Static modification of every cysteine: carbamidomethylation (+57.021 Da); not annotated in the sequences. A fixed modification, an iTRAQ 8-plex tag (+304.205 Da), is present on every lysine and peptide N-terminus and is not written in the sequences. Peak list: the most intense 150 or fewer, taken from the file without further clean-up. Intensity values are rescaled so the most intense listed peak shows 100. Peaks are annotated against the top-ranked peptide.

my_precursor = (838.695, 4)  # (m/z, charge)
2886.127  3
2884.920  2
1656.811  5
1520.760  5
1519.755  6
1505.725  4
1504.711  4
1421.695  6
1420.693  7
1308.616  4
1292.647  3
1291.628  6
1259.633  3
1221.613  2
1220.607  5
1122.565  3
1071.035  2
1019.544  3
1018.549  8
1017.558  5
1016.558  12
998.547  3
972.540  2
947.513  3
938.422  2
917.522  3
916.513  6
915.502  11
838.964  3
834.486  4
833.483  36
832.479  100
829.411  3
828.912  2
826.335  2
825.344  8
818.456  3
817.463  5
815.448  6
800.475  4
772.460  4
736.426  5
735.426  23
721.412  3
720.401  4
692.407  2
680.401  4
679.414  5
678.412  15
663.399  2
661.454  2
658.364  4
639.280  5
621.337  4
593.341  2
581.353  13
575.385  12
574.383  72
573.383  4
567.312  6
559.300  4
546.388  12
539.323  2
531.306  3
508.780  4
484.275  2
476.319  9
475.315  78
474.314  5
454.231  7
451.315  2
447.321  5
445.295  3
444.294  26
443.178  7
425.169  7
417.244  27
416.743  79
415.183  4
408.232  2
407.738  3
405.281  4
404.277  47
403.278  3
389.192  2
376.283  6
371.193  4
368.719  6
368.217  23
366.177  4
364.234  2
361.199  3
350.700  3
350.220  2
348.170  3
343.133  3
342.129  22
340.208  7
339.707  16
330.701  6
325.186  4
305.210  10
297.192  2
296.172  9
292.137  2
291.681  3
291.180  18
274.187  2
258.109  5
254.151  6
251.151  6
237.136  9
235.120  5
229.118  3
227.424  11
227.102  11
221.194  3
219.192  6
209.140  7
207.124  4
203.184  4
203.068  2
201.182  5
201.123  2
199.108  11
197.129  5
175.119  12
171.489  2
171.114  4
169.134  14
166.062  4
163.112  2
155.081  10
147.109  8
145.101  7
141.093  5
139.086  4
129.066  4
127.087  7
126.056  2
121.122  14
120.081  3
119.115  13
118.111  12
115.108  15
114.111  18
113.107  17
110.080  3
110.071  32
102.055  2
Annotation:
- y1, 175.12
- y2, 274.19
- y4, 444.29
- y5, 581.35
- y5++, 291.18
- y6, 678.41
- y6++, 339.71
- y7, 735.43
- y7++, 368.22
- y8, 832.48
- y8++, 416.74
- y9, 947.51
- y10, 1018.55
- y12, 1220.61
- y13, 1291.63
- y14, 1420.69
- y15, 1519.76
- y16, 1656.81
- y16++, 828.91
- b1, 404.28
- b2, 475.32
- b3, 574.38
- b5, 800.48
- b6, 915.50
- b7, 1016.56
- y8-NH3, 815.45
- y8-NH3++, 408.23
- b7-H2O, 998.55
- a1, 376.28
- a2, 447.32
- a3, 546.39
- int. PG-CO, 127.09
- int. GA, 129.07
- int. PG, 155.08
- int. VP-CO, 169.13
- int. AV, 171.11
- int. VP, 197.13
- int. TP, 199.11
- int. VE-CO, 201.12
- int. SD, 203.07
- int. PH-CO, 207.12
- int. HV-CO, 209.14
- int. PE, 227.10
- int. VE, 229.12
- int. PH, 235.12
- int. HV, 237.14
- int. LH, 251.15
- int. PVG, 254.15
- int. GAE, 258.11
- int. PVGA, 325.19
- int. PED, 342.13
- int. LHV, 350.22
- int. LLH, 364.23
- int. HVE, 366.18
- int. GAEL, 371.19
- int. PGPH, 389.19
- int. PEDT, 443.18
- int. PVGAE, 454.23
- int. PGPHGL, 559.30
- int. PVGAEL, 567.31
- immonium E, 102.06
- immonium H, 110.07
- reporter, 113.11
- reporter, 114.11
- reporter, 115.11
- reporter, 118.11
- reporter, 119.12
- reporter, 121.12
- y5++ 13C, 291.68
- y6++ 13C, 340.21
- int. PED 13C, 343.13
- y7++ 13C, 368.72
- b1 13C, 405.28
- y8++ 13C, 417.24
- y4 13C, 445.30
- b2 13C, 476.32
- b3 13C, 575.39
- y6 13C, 679.41
- y7 13C, 736.43
- y16++ 13C, 829.41
- y8 13C, 833.48
- y8 13C2, 834.49
- b6 13C, 916.51
- b6 13C2, 917.52
- b7 13C, 1017.56
- y10 13C, 1019.54
- y12 13C, 1221.61
- y14 13C, 1421.70
- y15 13C, 1520.76
Suggested sequence: VAVPEDTPVGAELLHVEASDADPGPHGLVR
Confidence: near certain, 99%
Alternative assignments: none
PTMs: only the fixed ones
Formula: C140[13C]7H235N40[15N]O48
Calculated monoisotopic mass: 3350.7413 Da
Share of listed intensity explained: 82%
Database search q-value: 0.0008
Neutral mass: 3350.751 Da
Order not fixed by the main ion series: P4-E5, P8-L14, S19-D20, G27-L28

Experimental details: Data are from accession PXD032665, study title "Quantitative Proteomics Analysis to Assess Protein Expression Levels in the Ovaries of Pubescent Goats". Source species: Capra hircus. Sample conditions: strain: Anhui white goat; material: ovary; itraq mix: prepubertal and pubertal ovaries. Proteins were digested with trypsin. Spectra from Q Exactive HF.